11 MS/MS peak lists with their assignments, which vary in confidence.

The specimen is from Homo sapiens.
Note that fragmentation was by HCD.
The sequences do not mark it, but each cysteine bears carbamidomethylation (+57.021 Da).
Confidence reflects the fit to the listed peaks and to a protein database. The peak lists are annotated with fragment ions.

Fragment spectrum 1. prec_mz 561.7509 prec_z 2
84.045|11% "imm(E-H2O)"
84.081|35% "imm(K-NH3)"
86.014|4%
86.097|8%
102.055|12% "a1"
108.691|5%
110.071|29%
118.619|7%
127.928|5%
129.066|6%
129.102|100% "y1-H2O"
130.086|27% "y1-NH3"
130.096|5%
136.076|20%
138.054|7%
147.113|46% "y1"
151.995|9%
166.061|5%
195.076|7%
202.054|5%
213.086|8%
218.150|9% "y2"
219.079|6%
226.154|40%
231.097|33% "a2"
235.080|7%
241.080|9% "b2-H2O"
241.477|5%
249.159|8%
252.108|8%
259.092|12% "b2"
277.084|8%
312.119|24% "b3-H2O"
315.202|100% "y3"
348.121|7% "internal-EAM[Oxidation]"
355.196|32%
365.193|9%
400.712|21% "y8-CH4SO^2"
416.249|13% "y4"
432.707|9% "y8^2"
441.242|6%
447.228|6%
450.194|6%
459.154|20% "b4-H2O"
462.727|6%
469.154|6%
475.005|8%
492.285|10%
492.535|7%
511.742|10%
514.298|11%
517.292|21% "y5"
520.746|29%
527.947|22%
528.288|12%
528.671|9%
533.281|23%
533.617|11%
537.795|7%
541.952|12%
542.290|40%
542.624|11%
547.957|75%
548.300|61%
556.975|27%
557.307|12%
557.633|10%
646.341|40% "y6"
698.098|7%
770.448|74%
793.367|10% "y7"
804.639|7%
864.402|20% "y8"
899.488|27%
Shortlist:
#1 EEAM[Oxidation]ETTPAK - 99%
Cleavages seen: 8 of 9
Species: Homo sapiens
Precursor neutral mass: 1121.487 Da
Stretches of unproven order: none

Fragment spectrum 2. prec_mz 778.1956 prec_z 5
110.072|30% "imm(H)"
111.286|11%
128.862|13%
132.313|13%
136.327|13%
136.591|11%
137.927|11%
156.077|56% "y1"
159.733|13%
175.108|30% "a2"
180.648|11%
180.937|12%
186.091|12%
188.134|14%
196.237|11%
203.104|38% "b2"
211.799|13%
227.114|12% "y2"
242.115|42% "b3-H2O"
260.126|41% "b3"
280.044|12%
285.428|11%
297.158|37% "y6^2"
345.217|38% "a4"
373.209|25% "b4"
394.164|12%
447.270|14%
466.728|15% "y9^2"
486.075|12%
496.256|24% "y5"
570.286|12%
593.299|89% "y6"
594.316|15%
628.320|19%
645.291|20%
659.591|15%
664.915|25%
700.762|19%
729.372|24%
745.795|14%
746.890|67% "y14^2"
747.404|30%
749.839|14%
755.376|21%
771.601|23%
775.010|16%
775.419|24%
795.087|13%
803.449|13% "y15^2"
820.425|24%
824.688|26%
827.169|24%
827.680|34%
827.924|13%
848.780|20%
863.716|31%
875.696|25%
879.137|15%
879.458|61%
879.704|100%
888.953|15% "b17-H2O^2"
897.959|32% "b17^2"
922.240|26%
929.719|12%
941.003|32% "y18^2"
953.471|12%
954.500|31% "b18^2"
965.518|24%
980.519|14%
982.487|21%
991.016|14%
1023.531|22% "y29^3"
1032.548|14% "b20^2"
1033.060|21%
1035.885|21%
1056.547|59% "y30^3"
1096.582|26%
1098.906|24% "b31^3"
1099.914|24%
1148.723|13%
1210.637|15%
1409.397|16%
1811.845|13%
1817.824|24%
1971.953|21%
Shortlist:
#1 TTGIPIHVFGTETHMTAIVGM[Oxidation]ALGHRPIPNQPPTAAH - 90%
Cleavages seen: 16 of 36
Species: Homo sapiens
Precursor neutral mass: 3885.942 Da
Stretches of unproven order: P5-H7, F9-A17, M21-A22, G24-I28, P29-Q31, P33-A35

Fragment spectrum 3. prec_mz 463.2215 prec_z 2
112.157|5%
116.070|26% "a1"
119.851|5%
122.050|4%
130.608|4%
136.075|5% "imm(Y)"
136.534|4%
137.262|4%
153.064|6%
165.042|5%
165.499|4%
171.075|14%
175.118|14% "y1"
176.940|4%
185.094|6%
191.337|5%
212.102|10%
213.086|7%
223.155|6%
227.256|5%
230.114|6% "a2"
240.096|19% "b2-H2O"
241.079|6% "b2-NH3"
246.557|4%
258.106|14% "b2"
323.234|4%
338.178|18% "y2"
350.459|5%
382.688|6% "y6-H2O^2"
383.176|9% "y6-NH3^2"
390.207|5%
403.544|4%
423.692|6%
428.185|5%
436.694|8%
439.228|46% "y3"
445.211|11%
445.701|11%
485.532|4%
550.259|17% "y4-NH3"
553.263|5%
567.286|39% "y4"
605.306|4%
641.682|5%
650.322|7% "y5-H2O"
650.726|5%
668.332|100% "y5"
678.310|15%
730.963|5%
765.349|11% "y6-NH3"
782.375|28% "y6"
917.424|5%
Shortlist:
#1 [Acetyl]-TNTQTYR - 99%
Cleavages seen: 6 of 6
Precursor neutral mass: 924.428 Da
Stretches of unproven order: none

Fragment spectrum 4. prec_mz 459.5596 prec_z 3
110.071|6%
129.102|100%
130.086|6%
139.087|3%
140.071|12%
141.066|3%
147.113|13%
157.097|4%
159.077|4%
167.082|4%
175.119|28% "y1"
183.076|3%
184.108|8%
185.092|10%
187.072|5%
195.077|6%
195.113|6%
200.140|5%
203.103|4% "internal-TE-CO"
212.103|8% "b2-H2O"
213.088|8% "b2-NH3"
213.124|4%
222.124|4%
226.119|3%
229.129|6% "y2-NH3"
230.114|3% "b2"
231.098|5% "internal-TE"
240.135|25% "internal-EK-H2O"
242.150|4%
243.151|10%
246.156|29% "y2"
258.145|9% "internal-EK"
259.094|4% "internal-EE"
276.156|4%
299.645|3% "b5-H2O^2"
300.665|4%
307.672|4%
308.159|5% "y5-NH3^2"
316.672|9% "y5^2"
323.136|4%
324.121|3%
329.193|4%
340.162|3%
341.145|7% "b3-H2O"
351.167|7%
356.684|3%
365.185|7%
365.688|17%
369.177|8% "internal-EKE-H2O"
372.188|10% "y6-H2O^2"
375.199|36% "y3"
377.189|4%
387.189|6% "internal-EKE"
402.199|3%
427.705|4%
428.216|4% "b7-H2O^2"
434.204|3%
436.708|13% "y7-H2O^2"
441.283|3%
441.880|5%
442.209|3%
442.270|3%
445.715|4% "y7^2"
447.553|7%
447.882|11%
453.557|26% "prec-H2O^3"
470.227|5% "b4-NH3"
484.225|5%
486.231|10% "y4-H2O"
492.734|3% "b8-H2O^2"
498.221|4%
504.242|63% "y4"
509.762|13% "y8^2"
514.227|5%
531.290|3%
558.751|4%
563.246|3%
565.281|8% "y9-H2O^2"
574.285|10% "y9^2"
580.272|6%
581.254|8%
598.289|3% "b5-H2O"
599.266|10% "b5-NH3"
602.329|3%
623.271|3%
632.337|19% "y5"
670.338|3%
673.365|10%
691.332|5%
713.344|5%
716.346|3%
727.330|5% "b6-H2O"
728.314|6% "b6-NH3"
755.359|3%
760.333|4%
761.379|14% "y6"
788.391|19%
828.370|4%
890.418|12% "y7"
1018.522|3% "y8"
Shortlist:
#1 QTEKEEKEEAR - 99%
Cleavages seen: 9 of 10
Species: Homo sapiens
Precursor neutral mass: 1375.657 Da
Stretches of unproven order: Q1-T2

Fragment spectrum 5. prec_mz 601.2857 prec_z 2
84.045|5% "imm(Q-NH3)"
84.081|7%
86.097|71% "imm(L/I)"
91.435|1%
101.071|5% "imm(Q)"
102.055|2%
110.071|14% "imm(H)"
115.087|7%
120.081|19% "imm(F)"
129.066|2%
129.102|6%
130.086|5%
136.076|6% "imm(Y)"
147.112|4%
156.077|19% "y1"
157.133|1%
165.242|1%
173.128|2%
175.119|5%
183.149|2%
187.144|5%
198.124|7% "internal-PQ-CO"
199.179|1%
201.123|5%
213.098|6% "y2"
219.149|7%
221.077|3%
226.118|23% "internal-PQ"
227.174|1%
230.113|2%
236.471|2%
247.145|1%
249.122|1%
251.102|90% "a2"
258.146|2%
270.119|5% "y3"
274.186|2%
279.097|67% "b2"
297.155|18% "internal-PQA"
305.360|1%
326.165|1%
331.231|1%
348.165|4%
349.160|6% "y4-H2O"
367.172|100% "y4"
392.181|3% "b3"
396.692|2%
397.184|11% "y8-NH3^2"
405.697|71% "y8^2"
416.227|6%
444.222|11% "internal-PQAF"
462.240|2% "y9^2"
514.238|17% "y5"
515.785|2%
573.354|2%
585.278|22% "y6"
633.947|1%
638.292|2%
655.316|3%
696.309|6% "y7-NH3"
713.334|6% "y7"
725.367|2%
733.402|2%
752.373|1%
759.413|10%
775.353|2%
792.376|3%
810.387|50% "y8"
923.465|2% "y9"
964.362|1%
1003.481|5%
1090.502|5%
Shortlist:
#1 DYIPQAFPGGH - 99%
Cleavages seen: 9 of 10
Species: Homo sapiens
Precursor neutral mass: 1200.557 Da
Stretches of unproven order: D1-Y2

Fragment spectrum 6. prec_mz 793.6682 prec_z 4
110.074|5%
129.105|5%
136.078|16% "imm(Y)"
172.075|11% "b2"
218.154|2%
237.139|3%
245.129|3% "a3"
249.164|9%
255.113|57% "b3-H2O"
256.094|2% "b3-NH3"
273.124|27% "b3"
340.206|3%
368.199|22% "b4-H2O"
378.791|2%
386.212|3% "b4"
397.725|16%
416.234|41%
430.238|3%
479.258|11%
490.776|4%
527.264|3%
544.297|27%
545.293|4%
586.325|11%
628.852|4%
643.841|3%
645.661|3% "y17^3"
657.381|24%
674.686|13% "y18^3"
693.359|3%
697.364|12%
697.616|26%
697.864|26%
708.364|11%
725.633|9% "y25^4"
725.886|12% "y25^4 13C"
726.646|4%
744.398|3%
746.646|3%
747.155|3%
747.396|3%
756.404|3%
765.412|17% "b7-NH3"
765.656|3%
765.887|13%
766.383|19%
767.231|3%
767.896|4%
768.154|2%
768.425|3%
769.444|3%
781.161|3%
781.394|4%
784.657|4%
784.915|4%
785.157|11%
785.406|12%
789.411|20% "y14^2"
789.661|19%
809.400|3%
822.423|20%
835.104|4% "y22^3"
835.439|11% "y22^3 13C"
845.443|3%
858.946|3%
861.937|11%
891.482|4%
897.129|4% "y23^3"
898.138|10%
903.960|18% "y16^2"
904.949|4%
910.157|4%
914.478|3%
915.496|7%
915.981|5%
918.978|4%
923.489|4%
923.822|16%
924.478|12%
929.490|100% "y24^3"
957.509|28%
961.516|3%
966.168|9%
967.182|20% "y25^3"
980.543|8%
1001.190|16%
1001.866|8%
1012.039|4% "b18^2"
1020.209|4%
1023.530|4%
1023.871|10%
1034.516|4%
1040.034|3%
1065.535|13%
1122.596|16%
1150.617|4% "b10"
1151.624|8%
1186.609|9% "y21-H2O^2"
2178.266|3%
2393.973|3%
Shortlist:
#1 NGTLPWLRPDSKTQVTVQ[Deamidated]YMQDRGAVLP - 50%
#2 NGTLPWLRPDSKTQ[Deamidated]VTVQYMQDRGAVLP - 30%
#3 NGTLPWLRPDSKTQVTVQYMQDRGAVLP with an M+1 precursor - 5%
Species: Homo sapiens
Precursor neutral mass: 3170.644 Da

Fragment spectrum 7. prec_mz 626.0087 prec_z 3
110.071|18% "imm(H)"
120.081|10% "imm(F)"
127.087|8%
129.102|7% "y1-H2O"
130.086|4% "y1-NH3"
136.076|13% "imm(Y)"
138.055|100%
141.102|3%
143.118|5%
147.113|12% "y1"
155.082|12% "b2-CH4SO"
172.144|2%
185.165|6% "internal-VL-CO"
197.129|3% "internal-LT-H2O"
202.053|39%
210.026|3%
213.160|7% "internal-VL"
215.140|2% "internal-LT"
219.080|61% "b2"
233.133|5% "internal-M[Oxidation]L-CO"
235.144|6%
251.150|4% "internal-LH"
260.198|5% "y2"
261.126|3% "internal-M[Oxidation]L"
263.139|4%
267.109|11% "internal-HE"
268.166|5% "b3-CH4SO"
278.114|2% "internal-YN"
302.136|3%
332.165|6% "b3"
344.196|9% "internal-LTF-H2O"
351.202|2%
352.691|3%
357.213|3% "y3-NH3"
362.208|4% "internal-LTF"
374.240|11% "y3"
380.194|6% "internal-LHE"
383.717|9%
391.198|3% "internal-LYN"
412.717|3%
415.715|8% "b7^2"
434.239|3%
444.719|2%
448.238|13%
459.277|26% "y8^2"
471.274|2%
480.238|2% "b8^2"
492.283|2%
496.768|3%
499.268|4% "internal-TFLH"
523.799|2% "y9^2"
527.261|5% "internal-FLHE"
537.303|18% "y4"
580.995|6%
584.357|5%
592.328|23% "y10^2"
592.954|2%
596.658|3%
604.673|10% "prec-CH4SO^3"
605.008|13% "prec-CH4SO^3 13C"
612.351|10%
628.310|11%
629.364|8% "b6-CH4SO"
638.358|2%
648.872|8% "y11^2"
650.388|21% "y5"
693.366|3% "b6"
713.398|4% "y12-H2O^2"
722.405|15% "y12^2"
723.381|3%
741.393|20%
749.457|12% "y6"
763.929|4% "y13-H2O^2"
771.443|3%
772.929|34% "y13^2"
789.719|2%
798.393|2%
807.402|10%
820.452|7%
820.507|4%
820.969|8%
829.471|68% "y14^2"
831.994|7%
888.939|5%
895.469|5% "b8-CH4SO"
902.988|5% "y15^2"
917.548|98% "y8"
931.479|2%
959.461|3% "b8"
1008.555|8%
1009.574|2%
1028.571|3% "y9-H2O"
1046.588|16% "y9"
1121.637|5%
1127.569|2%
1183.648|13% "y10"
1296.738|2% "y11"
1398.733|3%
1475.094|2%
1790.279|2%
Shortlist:
#1 AM[Oxidation]LTFLHEPAVLYNLK - 99%
Cleavages seen: 14 of 15
Species: Homo sapiens
Precursor neutral mass: 1875.004 Da
Stretches of unproven order: P9-A10

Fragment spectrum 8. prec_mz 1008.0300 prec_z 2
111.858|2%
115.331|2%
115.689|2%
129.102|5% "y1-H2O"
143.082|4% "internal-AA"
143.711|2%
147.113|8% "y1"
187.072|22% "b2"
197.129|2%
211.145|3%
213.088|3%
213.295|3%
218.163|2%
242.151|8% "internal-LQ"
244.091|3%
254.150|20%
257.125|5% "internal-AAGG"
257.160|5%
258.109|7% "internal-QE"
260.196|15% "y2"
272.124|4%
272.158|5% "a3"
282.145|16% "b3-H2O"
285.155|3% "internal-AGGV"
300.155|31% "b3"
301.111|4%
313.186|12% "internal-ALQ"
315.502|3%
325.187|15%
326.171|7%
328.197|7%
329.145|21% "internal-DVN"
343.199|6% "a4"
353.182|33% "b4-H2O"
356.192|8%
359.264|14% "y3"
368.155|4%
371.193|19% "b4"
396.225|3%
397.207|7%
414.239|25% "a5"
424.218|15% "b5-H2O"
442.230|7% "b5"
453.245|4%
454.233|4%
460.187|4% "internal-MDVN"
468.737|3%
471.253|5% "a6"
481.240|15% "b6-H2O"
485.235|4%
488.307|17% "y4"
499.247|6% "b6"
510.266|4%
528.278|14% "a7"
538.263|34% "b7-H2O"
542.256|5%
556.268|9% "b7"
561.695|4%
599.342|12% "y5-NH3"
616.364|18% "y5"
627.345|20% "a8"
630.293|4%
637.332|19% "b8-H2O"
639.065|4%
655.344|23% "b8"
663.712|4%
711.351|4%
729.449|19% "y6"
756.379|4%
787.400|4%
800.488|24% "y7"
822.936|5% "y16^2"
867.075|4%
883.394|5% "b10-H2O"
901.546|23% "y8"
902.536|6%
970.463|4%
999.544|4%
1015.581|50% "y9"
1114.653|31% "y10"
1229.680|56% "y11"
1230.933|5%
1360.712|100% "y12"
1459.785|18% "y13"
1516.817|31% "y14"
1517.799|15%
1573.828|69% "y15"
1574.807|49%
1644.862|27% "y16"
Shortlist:
#1 EGIAAGGVMDVNTALQEVLK - 99%
Cleavages seen: 18 of 19
Species: Homo sapiens
Precursor neutral mass: 2014.045 Da
Stretches of unproven order: E1-G2

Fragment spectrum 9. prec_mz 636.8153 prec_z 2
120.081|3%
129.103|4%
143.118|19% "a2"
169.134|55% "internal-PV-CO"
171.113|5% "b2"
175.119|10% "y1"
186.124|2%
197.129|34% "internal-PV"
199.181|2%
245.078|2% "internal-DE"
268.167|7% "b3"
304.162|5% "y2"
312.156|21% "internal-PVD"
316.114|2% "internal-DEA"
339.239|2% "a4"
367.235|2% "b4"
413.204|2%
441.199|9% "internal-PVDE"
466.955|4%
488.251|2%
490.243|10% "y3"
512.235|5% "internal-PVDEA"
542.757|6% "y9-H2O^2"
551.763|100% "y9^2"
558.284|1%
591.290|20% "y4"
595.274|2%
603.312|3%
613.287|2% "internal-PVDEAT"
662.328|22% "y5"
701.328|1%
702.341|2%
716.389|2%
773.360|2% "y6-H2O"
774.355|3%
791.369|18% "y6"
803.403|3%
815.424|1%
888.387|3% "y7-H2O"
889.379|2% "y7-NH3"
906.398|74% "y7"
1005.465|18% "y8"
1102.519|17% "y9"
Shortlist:
#1 GLPVDEATWER - 99%
Cleavages seen: 9 of 10
Species: Homo sapiens
Precursor neutral mass: 1271.616 Da
Stretches of unproven order: G1-L2

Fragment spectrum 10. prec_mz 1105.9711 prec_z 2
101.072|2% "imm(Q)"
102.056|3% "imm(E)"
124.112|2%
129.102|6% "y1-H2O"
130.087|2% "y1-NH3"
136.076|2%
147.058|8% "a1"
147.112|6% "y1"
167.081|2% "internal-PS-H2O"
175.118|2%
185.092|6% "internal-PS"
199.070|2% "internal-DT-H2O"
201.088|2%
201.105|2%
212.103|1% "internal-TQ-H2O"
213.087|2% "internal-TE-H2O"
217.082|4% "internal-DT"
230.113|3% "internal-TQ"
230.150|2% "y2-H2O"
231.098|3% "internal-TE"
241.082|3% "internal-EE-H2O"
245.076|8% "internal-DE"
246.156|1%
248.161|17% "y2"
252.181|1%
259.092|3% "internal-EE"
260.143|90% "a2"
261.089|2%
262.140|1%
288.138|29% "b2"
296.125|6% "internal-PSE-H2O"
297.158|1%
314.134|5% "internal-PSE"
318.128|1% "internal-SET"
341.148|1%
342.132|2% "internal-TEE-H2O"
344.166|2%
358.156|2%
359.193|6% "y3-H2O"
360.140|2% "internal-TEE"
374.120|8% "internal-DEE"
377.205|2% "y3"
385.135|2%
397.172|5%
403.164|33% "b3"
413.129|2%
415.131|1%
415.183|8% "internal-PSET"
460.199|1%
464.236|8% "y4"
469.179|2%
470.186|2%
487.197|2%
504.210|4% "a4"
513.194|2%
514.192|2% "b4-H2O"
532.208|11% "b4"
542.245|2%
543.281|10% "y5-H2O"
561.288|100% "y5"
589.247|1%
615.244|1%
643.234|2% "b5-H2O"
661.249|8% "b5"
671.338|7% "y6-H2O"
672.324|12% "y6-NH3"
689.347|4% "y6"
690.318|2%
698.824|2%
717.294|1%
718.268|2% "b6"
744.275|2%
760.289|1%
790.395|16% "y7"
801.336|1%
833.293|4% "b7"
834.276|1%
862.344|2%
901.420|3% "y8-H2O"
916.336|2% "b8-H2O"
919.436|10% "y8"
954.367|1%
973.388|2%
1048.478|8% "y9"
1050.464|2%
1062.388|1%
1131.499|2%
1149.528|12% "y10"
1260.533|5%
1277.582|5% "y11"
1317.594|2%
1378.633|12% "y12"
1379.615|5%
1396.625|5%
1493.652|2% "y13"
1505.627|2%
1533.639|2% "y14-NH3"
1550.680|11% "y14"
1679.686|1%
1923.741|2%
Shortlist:
#1 [Carbamyl]-MLDEEGDTQTEETQPSETK - 99%
Cleavages seen: 17 of 18
Species: Homo sapiens
Precursor neutral mass: 2209.928 Da
Stretches of unproven order: M1-L2

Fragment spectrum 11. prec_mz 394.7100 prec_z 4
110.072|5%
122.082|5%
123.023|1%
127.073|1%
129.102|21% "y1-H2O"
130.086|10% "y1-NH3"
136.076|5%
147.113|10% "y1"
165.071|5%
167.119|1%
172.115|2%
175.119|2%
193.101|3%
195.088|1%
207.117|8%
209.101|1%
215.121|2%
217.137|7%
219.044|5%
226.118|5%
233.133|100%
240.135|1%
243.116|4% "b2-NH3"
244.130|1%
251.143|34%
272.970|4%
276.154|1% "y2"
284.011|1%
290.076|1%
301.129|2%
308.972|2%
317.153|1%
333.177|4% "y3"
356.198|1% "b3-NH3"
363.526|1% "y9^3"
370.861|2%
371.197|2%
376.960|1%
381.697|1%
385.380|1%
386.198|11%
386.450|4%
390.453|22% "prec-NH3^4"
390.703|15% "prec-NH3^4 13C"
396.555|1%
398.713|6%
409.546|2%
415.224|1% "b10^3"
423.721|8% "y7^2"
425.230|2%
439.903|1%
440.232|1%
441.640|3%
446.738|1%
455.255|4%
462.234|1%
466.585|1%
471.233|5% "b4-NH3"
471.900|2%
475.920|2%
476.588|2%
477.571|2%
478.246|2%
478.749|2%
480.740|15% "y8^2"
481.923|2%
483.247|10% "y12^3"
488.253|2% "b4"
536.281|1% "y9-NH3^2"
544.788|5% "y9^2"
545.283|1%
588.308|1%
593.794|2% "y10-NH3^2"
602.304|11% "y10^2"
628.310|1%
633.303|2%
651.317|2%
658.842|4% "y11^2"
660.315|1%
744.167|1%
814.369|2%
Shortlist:
#1 KMIDKNLREDGEK - 99%
Cleavages seen: 9 of 12
Species: Homo sapiens
Precursor neutral mass: 1574.811 Da
Stretches of unproven order: L7-D10